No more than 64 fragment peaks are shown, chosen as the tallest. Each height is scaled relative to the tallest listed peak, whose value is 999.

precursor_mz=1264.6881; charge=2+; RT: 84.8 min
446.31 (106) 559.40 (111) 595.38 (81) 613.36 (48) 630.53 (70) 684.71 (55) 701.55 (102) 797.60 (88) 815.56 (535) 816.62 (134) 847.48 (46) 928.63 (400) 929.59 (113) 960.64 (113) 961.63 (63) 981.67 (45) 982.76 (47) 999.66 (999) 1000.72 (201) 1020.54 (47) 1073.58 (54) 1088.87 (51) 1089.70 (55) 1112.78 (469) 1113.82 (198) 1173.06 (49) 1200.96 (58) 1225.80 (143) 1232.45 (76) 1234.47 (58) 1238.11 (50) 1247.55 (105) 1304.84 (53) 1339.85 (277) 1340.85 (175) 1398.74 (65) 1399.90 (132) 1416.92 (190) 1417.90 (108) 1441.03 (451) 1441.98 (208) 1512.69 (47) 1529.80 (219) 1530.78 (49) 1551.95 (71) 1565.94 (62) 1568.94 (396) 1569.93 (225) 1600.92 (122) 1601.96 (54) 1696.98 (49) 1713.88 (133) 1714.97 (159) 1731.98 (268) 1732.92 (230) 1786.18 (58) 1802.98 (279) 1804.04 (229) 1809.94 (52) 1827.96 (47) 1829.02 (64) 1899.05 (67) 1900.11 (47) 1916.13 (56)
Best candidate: IGIVDDIAYQTNLLALNAAIEAAR
Confidence in the match: 0.99
Next best: n/a
Modifications: none
Elemental formula: C112H186N30O36
Calculated mass: 2527.3646 Da
Precursor mass error: -1.2 ppm
Assignments: y4 at 446.31 | y5 at 559.40 | b6-H2O at 595.38 | y6 at 630.53 | y7 at 701.55 | b8 at 797.60 | y8 at 815.56 | y8 isotope at 816.62 | y9 at 928.63 | y9 isotope at 929.59 | b9 at 960.64 | b9 isotope at 961.63 | y10-H2O at 981.67 | y10 at 999.66 | y10 isotope at 1000.72 | y20²⁺ at 1073.58 | y11 at 1112.78 | y11 isotope at 1113.82 | y12 at 1225.80 | y13 at 1339.85 | y13 isotope at 1340.85 | b13-H2O at 1398.74 | b13 at 1416.92 | b13 isotope at 1417.90 | y14 at 1441.03 | y14 isotope at 1441.98 | b14 at 1529.80 | b14 isotope at 1530.78 | y15-NH3 at 1551.95 | y15 at 1568.94 | y15 isotope at 1569.93 | b15 at 1600.92 | b15 isotope at 1601.96 | b16-NH3 at 1696.98 | b16 at 1713.88 | y16-NH3 at 1714.97 | y16 at 1731.98 | y16 isotope at 1732.92 | y17 at 1802.98 | y17 isotope at 1804.04 | b17-H2O at 1809.94 | b17 at 1827.96 | b17 isotope at 1829.02 | b18 at 1899.05 | b18 isotope at 1900.11 | y18 at 1916.13

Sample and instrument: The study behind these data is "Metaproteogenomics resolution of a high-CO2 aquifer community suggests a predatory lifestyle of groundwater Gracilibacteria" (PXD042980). The sample: organism: groundwater microbial community; material: filtered groundwater biomass; setting: high-CO2 cold-water geyser groundwater; extract: SDS protein extract, in-gel tryptic digest. The peptides come from proteins digested with trypsin. Note that the data were acquired on LTQ Orbitrap Elite with CID fragmentation. Expect fragment mass errors of up to 0.5 m/z.